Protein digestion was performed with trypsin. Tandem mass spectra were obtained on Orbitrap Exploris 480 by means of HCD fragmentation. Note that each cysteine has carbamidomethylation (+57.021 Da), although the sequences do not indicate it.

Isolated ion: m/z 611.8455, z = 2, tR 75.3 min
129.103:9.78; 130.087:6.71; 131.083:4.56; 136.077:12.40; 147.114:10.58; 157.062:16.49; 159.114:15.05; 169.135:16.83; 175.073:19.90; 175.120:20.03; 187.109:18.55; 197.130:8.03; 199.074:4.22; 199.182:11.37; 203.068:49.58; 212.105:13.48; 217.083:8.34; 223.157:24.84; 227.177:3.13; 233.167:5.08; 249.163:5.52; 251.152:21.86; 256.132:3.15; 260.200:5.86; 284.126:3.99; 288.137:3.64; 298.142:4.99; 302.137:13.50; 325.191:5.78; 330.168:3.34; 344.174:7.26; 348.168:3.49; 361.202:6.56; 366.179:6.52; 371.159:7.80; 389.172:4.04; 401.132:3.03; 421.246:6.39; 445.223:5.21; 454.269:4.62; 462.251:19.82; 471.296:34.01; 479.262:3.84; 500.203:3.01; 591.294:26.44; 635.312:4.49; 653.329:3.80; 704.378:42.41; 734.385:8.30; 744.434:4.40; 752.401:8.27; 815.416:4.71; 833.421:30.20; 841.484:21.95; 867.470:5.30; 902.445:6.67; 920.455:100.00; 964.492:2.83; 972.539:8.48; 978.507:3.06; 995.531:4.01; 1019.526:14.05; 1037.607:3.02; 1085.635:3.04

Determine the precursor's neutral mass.
The expression (m/z − 1.00728) × 2 evaluates to 1221.676 Da.

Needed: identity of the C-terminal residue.
The residue is lysine (K).

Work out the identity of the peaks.
y1 at 147.114, y2 at 260.200, y4 at 471.296, y7 at 744.434, y9 at 972.539, y10 at 1085.635, b2 at 251.152, b3 at 366.179, b4 at 479.262, b6 at 653.329, b7 at 752.401, y1-H2O at 129.103, y1-NH3 at 130.087, y4-NH3 at 454.269, b3-H2O at 348.168, b6-H2O at 635.312, b7-H2O at 734.385, a2 at 223.157, int PNL at 325.191

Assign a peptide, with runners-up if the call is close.
HLDLSSVPNLK
Confidence: very strong
Likely co-fragmented peptide: SDVSELETWR (2+), giving y1 at 175.120, b2 at 203.068, b3 at 302.137, y2 at 361.202, b4 at 389.172, y3 at 462.251, y4 at 591.294, y5 at 704.378, y6 at 833.421, y7 at 920.455, y8 at 1019.526